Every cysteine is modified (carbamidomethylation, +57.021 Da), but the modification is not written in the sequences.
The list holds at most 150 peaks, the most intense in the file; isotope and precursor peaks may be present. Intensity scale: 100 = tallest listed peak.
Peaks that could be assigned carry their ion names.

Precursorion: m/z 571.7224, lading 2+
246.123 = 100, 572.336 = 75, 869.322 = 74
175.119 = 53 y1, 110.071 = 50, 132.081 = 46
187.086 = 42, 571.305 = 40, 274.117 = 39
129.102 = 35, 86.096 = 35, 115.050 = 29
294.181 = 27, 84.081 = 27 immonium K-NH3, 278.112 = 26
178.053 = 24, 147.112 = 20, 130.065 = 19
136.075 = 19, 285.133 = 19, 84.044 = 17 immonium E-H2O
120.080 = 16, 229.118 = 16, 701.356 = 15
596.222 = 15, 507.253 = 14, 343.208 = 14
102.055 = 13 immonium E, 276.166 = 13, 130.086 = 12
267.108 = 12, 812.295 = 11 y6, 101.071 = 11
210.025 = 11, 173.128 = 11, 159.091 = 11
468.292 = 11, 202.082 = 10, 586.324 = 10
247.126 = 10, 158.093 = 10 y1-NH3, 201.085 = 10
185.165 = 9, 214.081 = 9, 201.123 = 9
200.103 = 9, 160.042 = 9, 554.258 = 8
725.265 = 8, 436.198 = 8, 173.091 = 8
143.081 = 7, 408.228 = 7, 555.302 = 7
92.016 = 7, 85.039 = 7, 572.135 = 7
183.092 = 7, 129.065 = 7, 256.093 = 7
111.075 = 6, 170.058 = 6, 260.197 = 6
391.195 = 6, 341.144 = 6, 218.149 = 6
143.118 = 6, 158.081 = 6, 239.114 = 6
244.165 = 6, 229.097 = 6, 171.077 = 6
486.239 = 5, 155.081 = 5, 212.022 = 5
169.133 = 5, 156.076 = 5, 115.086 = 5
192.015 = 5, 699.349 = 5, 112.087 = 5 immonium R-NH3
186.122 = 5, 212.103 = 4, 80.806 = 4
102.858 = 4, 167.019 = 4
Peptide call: KSDMCEGCR
Confidence in the match: 90%
Modifications: only the fixed ones | Elemental formula: C41H71N15O17S3 | Precursor error: -1.1 ppm | Share of listed intensity explained: 10% | Source protein: Folliculin (Flcn, Q8QZS3) | Residues: 78-86 | Species: Mus musculus

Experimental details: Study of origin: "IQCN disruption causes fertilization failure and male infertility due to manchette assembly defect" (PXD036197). Sample: Mus musculus. Sample conditions: strain: C57BL/6J; material: testis; time: 8 weeks of age; extract: calmodulin immunoprecipitation eluate. Proteins were proteolysed with trypsin. These spectra were measured on Q Exactive HF. Processing: isotope clusters collapsed and converted to charge 1; other peaks left as measured.